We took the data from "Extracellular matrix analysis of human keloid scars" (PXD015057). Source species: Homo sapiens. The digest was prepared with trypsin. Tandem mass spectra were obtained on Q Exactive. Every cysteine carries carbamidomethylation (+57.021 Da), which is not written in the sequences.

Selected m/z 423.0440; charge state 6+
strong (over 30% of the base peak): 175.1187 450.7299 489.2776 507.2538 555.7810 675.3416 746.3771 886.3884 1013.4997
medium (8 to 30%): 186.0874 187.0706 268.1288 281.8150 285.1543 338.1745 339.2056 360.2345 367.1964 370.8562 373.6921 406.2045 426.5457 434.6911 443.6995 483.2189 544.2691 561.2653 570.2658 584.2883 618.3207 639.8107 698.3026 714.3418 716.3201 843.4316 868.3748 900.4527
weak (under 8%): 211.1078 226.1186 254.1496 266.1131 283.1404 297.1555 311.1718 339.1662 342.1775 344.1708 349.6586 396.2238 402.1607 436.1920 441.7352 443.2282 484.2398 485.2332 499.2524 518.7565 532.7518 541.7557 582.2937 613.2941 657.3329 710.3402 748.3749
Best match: GDTGAKGEP(+15.99)GPVGVQGPP(+15.99)GPAGEEGKR, probability 75%; else other, probability 25%
Neutral mass: 2532.220 Da
Peak annotations:
175.1187	y1
360.2345	y3
489.2776	y4
618.3207	y5
675.3416	y6
338.1745	y6++
746.3771	y7
373.6921	y7++
843.4316	y8
281.8150	y8+++
900.4527	y9
450.7299	y9++
1013.4997	y10
507.2538	y10++
555.7810	y11++
370.8562	y11+++
584.2883	y12++
402.1607	b5
716.3201	b8
886.3884	b10
443.6995	b10++
541.7557	b12++
570.2658	b13++
657.3329	y6-H2O
639.8107	y13-NH3++
698.3026	b8-H2O
349.6586	b8-H2O++
868.3748	b10-H2O
434.6911	b10-H2O++
483.2189	b11-H2O++
532.7518	b12-H2O++
561.2653	b13-H2O++
186.0874	internal-QG
187.0706	internal-GE
211.1078	internal-PP(+15.99)
226.1186	internal-GPA
254.1496	internal-GPV
268.1288	internal-P(+15.99)GP
283.1404	internal-QGP
285.1543	internal-GVQ
311.1718	internal-GPVG
339.1662	internal-P(+15.99)GPA
342.1775	internal-GVQG
367.1964	internal-P(+15.99)GPV